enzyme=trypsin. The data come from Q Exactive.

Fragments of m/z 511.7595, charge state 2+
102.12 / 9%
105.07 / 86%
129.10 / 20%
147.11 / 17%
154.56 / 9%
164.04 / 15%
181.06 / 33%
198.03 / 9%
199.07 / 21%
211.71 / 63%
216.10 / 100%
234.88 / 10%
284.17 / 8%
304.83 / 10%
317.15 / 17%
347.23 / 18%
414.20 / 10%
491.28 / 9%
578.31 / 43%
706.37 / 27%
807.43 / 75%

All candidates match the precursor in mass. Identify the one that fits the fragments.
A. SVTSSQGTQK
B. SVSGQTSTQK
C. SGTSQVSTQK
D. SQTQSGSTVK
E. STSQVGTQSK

D - SQTQSGSTVK. Matched b and y ions stand at 1 for A, 1 for B, 1 for C, 8 for D and 1 for E.

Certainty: 0.99
Interpreted peaks:
y1	147.11
y3	347.23
y5	491.28
y6	578.31
y7	706.37
y8	807.43
b2	216.10
b3	317.15
y1-H2O	129.10
b2-NH3	199.07